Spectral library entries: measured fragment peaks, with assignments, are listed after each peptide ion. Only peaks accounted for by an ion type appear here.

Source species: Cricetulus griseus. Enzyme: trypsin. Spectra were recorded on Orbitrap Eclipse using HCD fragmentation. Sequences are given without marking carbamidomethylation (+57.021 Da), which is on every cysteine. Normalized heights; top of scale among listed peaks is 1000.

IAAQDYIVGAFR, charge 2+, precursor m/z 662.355
157.133/604 "a2",175.119/267 "y1"
185.128/1000 "b2",256.165/232 "b3"
315.127/386 "int. AQD",450.246/800 "y4"
526.273/157 "y9-17^2",549.316/848 "y5"
825.462/709 "y7",1051.511/137 "y9-17"
1068.552/395 "y9",1069.556/435 "y9 iso1"
1139.578/646 "y10",1210.614/371 "y11"
Assignment confidence: confident

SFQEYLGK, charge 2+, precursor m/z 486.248
120.080/492 "imm. F",129.102/214 "y1-18"
130.086/68 "y1-17",136.075/488 "imm. Y"
147.113/166 "y1",204.134/187 "y2"
207.112/1000 "a2",235.108/67 "b2"
305.163/56 "y5^2",317.219/68 "y3"
360.192/96 "y6-18^2",434.222/240 "y7-17^2"
480.283/154 "y4",609.319/126 "y5"
719.378/89 "y6-18",720.351/214 "y6-17"
737.383/302 "y6",750.339/89 "b6-18"
Assignment confidence: fairly confident

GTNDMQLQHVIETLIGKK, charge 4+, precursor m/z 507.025
159.076/624 "b2",186.124/442 "int. GK"
202.083/283 "int. ND-28",216.097/159 "int. TN"
223.161/303 "y4^2",230.077/357 "int. ND"
260.107/131 "int. MQ",332.229/763 "y3"
361.117/223 "int. NDM",445.312/1000 "y4"
553.753/126 "b10-18^2",558.395/231 "y5"
562.760/143 "b10^2",569.351/468 "y10^2"
624.376/225 "y11-18^2",624.871/333 "y11-17^2"
659.444/364 "y6",689.932/533 "y12^2"
725.835/173 "b13-17^2",744.947/228 "y13-18^2"
745.440/512 "y13-17^2",753.951/382 "y13^2"
788.485/331 "y7",819.464/329 "y14^2"
876.976/141 "y15^2",901.577/375 "y8"
1137.710/129 "y10"
Assignment confidence: confident

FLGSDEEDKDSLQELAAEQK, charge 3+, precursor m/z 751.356
233.164/862 "a2",242.149/34 "int. LQ"
245.077/41 "int. DE",257.161/65 "y2-18"
258.110/31 "int. QE",258.145/66 "y2-17"
261.159/249 "b2",275.172/111 "y2"
386.204/55 "y3-18",404.215/58 "y3"
449.733/33 "y8-18^2",475.249/160 "y4"
546.286/211 "y5",607.793/66 "y11-17^2"
659.375/124 "y6",737.873/59 "y13^2"
788.415/200 "y7",802.399/43 "y14^2"
866.910/88 "y15^2",898.446/36 "y8-18"
899.451/67 "y8-17",916.467/120 "y8"
924.423/86 "y16^2",967.944/118 "y17^2"
987.440/117 "y18-18^2",987.944/196 "y18-17^2"
996.453/1000 "y18^2",1029.568/35 "y9"
1053.000/101 "y19^2",1116.596/74 "y10"
1223.495/43 "b11",1231.601/104 "y11"
1336.574/35 "b12",1446.630/34 "b13-18"
Assignment confidence: confident